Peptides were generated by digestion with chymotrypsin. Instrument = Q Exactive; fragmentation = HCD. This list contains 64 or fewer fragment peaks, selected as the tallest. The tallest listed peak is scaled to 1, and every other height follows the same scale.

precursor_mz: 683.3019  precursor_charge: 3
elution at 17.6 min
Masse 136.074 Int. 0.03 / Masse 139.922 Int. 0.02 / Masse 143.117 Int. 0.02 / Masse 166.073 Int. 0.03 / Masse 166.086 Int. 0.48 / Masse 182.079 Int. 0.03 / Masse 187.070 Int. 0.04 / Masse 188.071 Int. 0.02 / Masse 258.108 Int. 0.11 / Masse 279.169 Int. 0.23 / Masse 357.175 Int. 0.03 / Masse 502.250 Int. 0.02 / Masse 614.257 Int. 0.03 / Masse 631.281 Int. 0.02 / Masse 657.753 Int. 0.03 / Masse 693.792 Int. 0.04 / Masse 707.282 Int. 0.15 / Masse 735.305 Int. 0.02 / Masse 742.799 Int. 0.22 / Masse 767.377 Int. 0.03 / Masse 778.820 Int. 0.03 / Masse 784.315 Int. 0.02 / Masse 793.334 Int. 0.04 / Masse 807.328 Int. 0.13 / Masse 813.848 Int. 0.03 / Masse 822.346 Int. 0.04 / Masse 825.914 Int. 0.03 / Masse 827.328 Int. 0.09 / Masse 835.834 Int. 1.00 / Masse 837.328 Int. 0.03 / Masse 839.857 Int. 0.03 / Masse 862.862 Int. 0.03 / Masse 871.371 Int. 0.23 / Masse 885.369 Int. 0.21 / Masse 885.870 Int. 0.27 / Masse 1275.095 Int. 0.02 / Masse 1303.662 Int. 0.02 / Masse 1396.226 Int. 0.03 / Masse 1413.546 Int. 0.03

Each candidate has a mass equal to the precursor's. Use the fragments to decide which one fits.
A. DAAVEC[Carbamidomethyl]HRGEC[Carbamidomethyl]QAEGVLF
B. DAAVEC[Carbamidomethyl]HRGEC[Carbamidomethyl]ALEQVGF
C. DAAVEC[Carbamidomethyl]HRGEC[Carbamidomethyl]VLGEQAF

Option A, DAAVEC[Carbamidomethyl]HRGEC[Carbamidomethyl]QAEGVLF.

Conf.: very high, 99%
Fragment annotation:
835.834  b15++
166.086  y1
885.870  b16++ 13C
279.169  y2
742.799  b13++
885.369  b16++
707.282  b12++
807.328  b14++
258.108  b3
827.328  b15-NH3++
187.070  b2
1413.546  b12
357.175  b4